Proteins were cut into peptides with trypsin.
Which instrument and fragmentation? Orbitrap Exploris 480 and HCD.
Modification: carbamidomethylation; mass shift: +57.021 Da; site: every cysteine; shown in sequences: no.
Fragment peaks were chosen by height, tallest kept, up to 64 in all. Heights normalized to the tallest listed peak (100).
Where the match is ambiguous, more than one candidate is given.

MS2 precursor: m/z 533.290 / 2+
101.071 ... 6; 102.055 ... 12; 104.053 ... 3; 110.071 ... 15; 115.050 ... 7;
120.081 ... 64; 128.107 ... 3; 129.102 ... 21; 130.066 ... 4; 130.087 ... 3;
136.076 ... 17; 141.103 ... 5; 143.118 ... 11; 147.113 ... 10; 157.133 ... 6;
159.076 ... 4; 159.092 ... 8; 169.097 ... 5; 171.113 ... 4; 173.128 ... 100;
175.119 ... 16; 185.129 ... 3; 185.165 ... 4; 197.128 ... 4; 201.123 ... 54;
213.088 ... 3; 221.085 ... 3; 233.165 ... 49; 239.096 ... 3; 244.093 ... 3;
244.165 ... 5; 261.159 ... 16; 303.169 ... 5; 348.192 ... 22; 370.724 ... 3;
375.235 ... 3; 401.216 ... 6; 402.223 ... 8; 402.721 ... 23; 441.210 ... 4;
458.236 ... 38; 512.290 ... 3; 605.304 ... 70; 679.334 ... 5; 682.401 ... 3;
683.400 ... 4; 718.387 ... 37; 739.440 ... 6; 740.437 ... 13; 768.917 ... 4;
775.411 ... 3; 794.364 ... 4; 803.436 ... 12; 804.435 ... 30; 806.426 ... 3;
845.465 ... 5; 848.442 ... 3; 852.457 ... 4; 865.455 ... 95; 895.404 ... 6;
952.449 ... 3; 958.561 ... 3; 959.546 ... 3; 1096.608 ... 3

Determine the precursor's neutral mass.
1064.565 Da, i.e. (m/z − 1.00728) × 2.

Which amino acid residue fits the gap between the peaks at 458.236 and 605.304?
Taking the difference yields 147.068, in agreement with phenylalanine (F), residue mass 147.068.

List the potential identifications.
TVFLFGPER (0.99)

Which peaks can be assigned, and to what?
imm E = 102.055; imm F = 120.081; a2 = 173.128; y1 = 175.119; b2 = 201.123; int(FL-CO) = 233.165; int(FL) = 261.159; b3 = 348.192; y3 = 401.216; y4-NH3 = 441.210; y4 = 458.236; y5 = 605.304; y6 = 718.387; y7 = 865.455
Looks chimeric with: GGEDWKPPALAPDQVHLYGLHTVR, charge 5, m/z 532.08; its peaks: b2 = 115.050; b3 = 244.093; y3 = 375.235; y4 = 512.290; y6 = 682.401; y7 = 845.465